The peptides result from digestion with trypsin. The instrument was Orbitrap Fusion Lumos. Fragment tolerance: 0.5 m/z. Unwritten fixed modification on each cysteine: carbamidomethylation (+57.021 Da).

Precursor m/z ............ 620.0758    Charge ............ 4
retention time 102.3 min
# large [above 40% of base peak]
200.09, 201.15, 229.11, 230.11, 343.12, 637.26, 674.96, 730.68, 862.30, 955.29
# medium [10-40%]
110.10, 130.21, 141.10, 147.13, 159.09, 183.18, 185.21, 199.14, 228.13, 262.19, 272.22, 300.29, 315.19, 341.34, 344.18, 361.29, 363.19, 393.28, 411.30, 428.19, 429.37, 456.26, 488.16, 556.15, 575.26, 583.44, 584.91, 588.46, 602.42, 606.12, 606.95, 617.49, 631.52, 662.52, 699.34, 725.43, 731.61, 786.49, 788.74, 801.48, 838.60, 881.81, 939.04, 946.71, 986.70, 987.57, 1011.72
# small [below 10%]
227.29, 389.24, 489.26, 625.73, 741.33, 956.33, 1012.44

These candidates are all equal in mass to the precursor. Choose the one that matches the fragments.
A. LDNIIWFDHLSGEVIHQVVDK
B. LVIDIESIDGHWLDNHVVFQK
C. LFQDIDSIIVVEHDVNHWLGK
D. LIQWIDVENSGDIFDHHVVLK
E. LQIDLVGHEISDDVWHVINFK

Answer: A (LDNIIWFDHLSGEVIHQVVDK). How many b and y ions match? 20 for A, 4 for B, 7 for C, 8 for D and 6 for E.

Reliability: 99%
Interpreted peaks: {"imm. H": 110.10, "y1": 147.13, "imm. W": 159.09, "b2": 229.11, "y2": 262.19, "a3": 315.19, "b3": 343.12, "y3": 361.29, "y6^2": 363.19, "b4": 456.26, "y5": 588.46, "y11^2": 606.12, "y16^3": 637.26, "y12^2": 662.52, "y17^3": 674.96, "y6": 725.43, "y13^2": 730.68, "y14^2 or y20^3": 788.74, "y7": 838.60, "y15^2": 862.30, "y16^2": 955.29, "y17^2": 1011.72}